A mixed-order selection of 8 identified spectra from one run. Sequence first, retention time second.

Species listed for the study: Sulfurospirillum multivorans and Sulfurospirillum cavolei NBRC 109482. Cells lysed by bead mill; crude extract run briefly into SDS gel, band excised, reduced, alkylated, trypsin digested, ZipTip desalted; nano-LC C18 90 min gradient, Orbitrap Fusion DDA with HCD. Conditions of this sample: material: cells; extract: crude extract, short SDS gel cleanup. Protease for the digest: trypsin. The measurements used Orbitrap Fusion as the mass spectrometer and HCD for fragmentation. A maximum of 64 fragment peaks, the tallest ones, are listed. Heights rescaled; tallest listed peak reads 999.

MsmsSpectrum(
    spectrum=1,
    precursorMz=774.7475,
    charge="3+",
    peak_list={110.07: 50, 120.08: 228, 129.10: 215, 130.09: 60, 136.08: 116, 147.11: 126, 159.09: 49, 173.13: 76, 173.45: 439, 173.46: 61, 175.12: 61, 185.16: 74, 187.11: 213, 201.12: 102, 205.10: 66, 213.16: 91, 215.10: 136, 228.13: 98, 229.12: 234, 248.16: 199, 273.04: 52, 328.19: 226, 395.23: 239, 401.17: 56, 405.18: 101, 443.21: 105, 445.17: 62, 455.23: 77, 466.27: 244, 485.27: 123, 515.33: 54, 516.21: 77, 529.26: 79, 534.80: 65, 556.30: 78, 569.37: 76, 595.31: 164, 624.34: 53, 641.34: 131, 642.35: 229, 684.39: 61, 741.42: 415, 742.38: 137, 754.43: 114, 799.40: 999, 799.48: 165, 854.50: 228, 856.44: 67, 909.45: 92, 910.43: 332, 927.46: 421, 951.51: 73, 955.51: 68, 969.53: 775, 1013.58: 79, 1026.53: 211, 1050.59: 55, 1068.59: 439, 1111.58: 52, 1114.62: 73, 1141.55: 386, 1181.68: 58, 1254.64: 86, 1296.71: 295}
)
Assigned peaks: imm(F) 120.08; y1-H2O 129.10; y1-NH3 130.09; y1 147.11; internal LV-CO 185.16; internal DV-CO 187.11; internal DL-CO 201.12; internal GF 205.10; internal LV 213.16; internal DV 215.10; internal VQ 228.13; internal DL 229.12; y2 248.16; internal VLD 328.19; y3 395.23; b4 401.17; internal GFEA 405.18; internal DVLD 443.21; y8-H2O++ 455.23; y4 466.27; b9++ 485.27; b5 529.26; b10++ 534.80; y5 595.31; b6-H2O 624.34; b6 642.35; b7 741.42; y6 742.38; y7 799.40; b8 854.50; y8-H2O 909.45; y8-NH3 910.43; y8 927.46; b9-H2O 951.51; b9 969.53; y9 1026.53; b10-H2O 1050.59; b10 1068.59; y10 1141.55; b11 1181.68; y11 1254.64; b12 1296.71
Top candidate: GDLDKLVLDVLDVQGFEAFTK
How sure: 99%
Retention time: 99.5 min

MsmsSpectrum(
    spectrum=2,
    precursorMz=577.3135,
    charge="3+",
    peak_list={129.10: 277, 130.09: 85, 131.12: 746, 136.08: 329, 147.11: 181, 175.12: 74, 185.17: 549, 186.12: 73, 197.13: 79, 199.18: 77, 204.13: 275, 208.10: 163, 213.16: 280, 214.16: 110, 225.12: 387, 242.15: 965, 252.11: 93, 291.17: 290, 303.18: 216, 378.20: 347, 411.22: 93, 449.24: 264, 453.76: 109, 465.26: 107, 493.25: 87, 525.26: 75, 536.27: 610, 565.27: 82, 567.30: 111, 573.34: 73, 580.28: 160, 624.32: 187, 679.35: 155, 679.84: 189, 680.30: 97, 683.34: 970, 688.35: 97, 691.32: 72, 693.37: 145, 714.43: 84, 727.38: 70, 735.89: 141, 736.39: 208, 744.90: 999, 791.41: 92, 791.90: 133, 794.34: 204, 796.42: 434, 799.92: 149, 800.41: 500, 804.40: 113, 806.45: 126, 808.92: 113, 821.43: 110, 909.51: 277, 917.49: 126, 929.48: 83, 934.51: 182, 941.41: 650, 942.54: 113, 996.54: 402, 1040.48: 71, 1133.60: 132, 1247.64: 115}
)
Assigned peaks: y1-H2O 129.10; y1-NH3 130.09; y1 147.11; y2-H2O 186.12; y2 204.13; a2 214.16; y5++ 225.12; b2 242.15; internal NH 252.11; y3 291.17; y4 378.20; b7++ 411.22; y5 449.24; internal LQNH 493.25; y6 536.27; y11++ 567.30; y12++ 624.32; y13-H2O++ 679.35; y13-NH3++ 679.84; y7 683.34; y13++ 688.35; y14-H2O++ 735.89; y14-H2O++ M+1 736.39; y14++ 744.90; y8 796.42; y15-H2O++ 799.92; y15-NH3++ 800.41; b7-NH3 804.40; y15++ 808.92; b7 821.43; y9 909.51; b8-NH3 917.49; b8 934.51; y10 996.54; y11 1133.60; y12 1247.64
Top candidate: LQLQNHSLIFSASSGK
How sure: 99%
Retention time: 46.5 min

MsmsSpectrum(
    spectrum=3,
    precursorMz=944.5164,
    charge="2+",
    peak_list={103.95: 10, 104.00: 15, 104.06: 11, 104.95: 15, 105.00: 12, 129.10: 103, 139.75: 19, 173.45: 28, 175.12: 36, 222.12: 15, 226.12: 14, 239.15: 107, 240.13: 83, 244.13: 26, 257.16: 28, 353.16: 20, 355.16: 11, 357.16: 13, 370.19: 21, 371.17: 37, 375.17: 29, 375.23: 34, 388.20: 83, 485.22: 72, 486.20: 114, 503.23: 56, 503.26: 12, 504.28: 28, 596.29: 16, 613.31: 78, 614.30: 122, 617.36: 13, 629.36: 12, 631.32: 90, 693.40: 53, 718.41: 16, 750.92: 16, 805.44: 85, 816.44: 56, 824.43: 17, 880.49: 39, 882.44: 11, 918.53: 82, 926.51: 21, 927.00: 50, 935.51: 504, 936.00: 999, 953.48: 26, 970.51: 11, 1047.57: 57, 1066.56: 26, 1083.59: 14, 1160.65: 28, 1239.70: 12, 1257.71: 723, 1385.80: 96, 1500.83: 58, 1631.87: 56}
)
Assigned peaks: y1 175.12; b2-H2O 239.15; b2-NH3 240.13; internal DK 244.13; b2 257.16; b3-H2O 370.19; b3-NH3 371.17; internal KMD 375.17; y3 375.23; b3 388.20; b4-H2O 485.22; b4-NH3 486.20; b4 503.23; internal KMDK 503.26; y4 504.28; b5-H2O 613.31; b5-NH3 614.30; y5 617.36; y11++ 629.36; b5 631.32; y12++ 693.40; y6 718.41; y13++ 750.92; y7 805.44; y14++ 816.44; b7-NH3 824.43; y15++ 880.49; y8 918.53; precursor-H2O++ 935.51; precursor-NH3++ 936.00; b8-NH3 953.48; b8 970.51; y9 1047.57; b9-NH3 1066.56; b9 1083.59; y10 1160.65; y11-H2O 1239.70; y11 1257.71; y12 1385.80; y13 1500.83; y14 1631.87
Top candidate: QKMDKPLEISTIETVR
How sure: 99%
Retention time: 44.9 min

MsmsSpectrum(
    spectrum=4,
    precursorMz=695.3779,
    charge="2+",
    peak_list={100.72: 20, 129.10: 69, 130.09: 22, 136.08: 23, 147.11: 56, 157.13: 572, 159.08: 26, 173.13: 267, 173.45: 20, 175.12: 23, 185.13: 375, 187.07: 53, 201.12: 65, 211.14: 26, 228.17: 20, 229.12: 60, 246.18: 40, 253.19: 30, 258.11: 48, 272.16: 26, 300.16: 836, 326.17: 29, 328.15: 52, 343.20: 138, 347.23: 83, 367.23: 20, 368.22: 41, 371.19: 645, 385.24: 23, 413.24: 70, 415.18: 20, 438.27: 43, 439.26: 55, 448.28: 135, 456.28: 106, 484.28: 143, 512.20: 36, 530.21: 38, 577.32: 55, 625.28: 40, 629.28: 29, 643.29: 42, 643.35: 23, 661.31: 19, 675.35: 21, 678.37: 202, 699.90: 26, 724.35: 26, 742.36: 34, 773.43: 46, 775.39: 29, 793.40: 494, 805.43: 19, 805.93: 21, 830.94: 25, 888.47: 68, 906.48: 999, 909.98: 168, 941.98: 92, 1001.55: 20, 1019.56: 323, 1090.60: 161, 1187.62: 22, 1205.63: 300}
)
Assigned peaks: y1-H2O 129.10; y1-NH3 130.09; y1 147.11; a2 157.13; internal DA-CO 159.08; internal TV-CO 173.13; b2 185.13; internal DA 187.07; internal TV 201.12; y2-H2O 228.17; internal LD 229.12; y2 246.18; a3 272.16; b3 300.16; a4 343.20; y3 347.23; b4 371.19; internal LDAI 413.24; y4 448.28; a5 456.28; b5 484.28; y5 577.32; y6 678.37; y7-H2O 775.39; y7 793.40; y8-H2O 888.47; y8 906.48; y9-H2O 1001.55; y9 1019.56; y10 1090.60; y11-H2O 1187.62; y11 1205.63
Top candidate: ALDAILDTETTVK
How sure: 99%
Retention time: 53.7 min

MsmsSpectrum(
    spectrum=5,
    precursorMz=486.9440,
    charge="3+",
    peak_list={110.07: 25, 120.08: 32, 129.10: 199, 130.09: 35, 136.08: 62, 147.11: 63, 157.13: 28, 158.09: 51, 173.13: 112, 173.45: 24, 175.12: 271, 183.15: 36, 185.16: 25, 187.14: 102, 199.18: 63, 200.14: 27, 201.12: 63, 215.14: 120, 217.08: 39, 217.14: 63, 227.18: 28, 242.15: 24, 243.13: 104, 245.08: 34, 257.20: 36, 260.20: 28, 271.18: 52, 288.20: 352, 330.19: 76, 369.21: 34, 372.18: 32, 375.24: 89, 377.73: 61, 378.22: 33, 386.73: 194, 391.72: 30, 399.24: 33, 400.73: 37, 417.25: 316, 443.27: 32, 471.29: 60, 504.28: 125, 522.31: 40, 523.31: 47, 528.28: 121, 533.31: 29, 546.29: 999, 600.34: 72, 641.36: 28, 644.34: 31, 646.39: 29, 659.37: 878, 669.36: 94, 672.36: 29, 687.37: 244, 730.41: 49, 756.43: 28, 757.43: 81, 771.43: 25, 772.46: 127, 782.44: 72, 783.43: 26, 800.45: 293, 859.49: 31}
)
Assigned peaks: b2++ 129.10; y1-NH3 158.09; internal SL-CO 173.13; y1 175.12; internal LL-CO 199.18; internal SL 201.12; internal LE-CO 215.14; internal ES 217.08; internal LL 227.18; internal LE 243.13; internal DE 245.08; b2 257.20; y2-NH3 271.18; y2 288.20; y5++ 330.19; internal LEE 372.18; y6-H2O++ 377.73; y6-NH3++ 378.22; y6++ 386.73; b7-H2O++ 391.72; y3-H2O 399.24; b7++ 400.73; y3 417.25; b4 471.29; y4-H2O 528.28; y4 546.29; b5 600.34; y5-H2O 641.36; y5 659.37; b6-H2O 669.36; b6 687.37; y6 772.46; b7-H2O 782.44; b7-NH3 783.43; b7 800.45; y7 859.49
Top candidate: KKVDESLLEELR
How sure: 99%
Retention time: 45.5 min

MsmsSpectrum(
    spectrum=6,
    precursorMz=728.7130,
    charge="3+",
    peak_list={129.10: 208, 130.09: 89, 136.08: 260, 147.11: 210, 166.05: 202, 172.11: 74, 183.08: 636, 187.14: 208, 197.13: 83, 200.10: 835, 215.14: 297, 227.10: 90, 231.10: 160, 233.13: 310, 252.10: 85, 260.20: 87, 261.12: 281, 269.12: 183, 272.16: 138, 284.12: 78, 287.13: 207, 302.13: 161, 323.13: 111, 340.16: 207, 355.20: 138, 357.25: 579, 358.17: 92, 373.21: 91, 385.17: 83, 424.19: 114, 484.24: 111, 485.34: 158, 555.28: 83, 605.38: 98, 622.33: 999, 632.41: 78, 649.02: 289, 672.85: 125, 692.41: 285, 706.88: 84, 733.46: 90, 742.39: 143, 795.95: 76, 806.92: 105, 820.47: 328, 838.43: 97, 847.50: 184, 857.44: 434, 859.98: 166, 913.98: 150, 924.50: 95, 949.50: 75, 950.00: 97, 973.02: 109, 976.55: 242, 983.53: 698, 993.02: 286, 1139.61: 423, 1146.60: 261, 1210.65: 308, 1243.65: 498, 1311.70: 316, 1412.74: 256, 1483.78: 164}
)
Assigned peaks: y1-H2O 129.10; y1-NH3 130.09; imm(Y) 136.08; y1 147.11; a2 172.11; b2-NH3 183.08; internal IT-CO 187.14; internal IT-H2O 197.13; b2 200.10; internal IT 215.14; internal TE 231.10; y2 260.20; b3-H2O 269.12; internal SAI 272.16; internal TEA-H2O 284.12; b3 287.13; internal TEA 302.13; b4-H2O 340.16; y3 357.25; b4 358.17; internal SAIT 373.21; y4 485.34; b6-NH3 555.28; y5 632.41; y12++ 706.88; y6 733.46; y13++ 742.39; y14++ 806.92; y7 847.50; y15++ 857.44; y16++ 913.98; y17++ 949.50; y17++ M+1 950.00; y8 976.55; y18++ 993.02; y9 1139.61; y10 1210.65; y11 1311.70; y12 1412.74; y13 1483.78
Top candidate: AQSAITEATTAYENTFKPLK
How sure: 99%
Retention time: 59.4 min

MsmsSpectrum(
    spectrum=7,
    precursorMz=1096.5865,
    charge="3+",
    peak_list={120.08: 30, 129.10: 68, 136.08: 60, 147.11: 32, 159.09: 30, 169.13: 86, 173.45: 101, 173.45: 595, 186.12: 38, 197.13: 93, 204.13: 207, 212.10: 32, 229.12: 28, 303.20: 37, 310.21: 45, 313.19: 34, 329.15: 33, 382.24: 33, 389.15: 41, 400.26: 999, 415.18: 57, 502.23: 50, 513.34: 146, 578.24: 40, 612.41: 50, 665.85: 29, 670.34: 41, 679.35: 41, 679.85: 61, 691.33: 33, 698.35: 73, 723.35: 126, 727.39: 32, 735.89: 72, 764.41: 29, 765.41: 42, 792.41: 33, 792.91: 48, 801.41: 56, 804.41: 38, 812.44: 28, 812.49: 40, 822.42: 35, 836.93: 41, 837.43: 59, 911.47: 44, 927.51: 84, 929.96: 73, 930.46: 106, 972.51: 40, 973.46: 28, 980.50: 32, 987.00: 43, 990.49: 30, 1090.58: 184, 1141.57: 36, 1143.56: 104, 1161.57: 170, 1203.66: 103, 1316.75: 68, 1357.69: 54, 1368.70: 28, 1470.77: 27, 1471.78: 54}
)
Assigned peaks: imm(F) 120.08; y1-H2O 129.10; imm(Y) 136.08; y1 147.11; internal PV-CO 169.13; y2-H2O 186.12; internal PV 197.13; y2 204.13; internal DI 229.12; y3 303.20; internal PVL 310.21; b4 313.19; y4-H2O 382.24; internal MAAD 389.15; y4 400.26; internal DAEV 415.18; y5 513.34; y6 612.41; b13-H2O++ 670.34; b13++ 679.35; b13++ M+1 679.85; b14++ 735.89; b8 764.41; b15-H2O++ 792.41; b15-H2O++ M+1 792.91; b15++ 801.41; y8 812.49; b16++ 836.93; b16++ M+1 837.43; b9 911.47; y9 927.51; b18++ 929.96; b18++ M+1 930.46; b10-H2O 980.50; y10 1090.58; b11-H2O 1143.56; b11 1161.57; y11 1203.66; y12 1316.75; b13 1357.69; b14 1470.77
Top candidate: GIAANHSLFSYPVLMAADILLYDAEVIPVGK
How sure: 99%
Retention time: 122.8 min

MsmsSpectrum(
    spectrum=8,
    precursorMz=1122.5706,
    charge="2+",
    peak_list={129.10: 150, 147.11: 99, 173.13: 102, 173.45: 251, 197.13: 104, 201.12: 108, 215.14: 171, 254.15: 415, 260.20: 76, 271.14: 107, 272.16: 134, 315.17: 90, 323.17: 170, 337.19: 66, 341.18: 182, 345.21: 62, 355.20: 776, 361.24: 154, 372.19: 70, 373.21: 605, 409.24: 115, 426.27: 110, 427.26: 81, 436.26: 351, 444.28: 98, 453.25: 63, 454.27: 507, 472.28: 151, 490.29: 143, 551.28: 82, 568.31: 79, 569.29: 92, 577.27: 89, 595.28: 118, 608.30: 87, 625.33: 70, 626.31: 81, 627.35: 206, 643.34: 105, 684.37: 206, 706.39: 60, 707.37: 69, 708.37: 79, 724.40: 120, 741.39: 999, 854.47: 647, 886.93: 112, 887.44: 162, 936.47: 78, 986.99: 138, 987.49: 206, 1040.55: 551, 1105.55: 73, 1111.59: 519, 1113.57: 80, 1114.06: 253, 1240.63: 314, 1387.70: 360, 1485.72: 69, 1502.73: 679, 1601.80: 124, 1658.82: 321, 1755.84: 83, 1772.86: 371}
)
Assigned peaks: y1-H2O 129.10; y1 147.11; internal TV-CO 173.13; internal TI-H2O 197.13; internal TV 201.12; internal TI 215.14; b3-H2O 254.15; y2 260.20; internal VNG 271.14; b3 272.16; internal TVN 315.17; a4 345.21; b4-H2O 355.20; y3 361.24; internal TVNG 372.19; b4 373.21; a5 444.28; b5-H2O 454.27; b5 472.28; y4 490.29; b6-H2O 568.31; b6-NH3 569.29; b7-H2O 625.33; b7-NH3 626.31; y5 627.35; b7 643.34; y6 684.37; b8-H2O 724.40; y7 741.39; y8 854.47; y16++ 886.93; y16++ M+1 887.44; y17++ 936.47; y18++ 986.99; y18++ M+1 987.49; y9 1040.55; y10 1111.59; precursor-H2O++ 1113.57; precursor-NH3++ 1114.06; y11 1240.63; y12 1387.70; y13 1502.73; y14 1601.80; y15 1658.82; y16-NH3 1755.84; y16 1772.86
Top candidate: GTITVNGVDFEAWLGGHETIK
How sure: 99%
Retention time: 72.7 min